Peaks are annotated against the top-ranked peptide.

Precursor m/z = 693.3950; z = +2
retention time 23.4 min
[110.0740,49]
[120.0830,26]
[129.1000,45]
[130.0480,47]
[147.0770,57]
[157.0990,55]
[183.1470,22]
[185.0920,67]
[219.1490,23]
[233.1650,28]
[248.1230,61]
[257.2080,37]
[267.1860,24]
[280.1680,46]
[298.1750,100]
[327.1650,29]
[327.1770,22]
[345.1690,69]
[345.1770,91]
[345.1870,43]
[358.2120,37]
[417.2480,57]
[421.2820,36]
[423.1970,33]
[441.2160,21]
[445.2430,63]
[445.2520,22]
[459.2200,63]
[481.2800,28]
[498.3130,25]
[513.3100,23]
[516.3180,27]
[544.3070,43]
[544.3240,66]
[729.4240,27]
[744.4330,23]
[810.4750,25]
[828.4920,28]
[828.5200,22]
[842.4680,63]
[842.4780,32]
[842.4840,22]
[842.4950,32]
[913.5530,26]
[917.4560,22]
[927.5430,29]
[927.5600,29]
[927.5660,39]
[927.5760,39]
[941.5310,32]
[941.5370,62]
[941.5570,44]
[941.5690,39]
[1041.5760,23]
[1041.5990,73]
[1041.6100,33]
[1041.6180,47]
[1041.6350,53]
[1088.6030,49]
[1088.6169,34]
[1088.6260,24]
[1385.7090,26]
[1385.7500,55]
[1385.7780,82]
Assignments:
  120.0830 F immonium
  130.0480 y1-17
  147.0770 y1
  157.0990 a2
  185.0920 b2
  248.1230 y2
  280.1680 b3-18
  298.1750 b3
  327.1650 y3-18
  345.1770 y3
  358.2120 int. PLF
  417.2480 a4
  441.2160 y4-18
  445.2430 b4
  459.2200 y4
  516.3180 a5
  544.3070 b5
  729.4240 b7
  810.4750 b8-18
  828.4920 b8
  842.4780 y8
  927.5660 b9
  941.5370 y9
  1041.6100 b10
  1088.6030 y10
  1385.7780 precursor
Putative peptide: SPLFVGKVVNPTQ (99%)
Formula: C64H104N16O18
Monoisotopic mass: 1384.7715 Da
Mass error: +2.9 ppm
Matched intensity: 48%
Backbone bonds with an ion: 10 of 12
Source protein: Alpha-1-antiproteinase (SERPINA1, P34955)
Residues: 403-415
Species: Bos taurus
Residues whose order the peaks leave open: S1-P2, G6-K7

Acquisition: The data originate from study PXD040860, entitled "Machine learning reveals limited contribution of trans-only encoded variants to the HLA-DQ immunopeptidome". The biological source of the sample is Homo sapiens. Prep note: protease digestion skipped. The instrument used was TripleTOF 5600.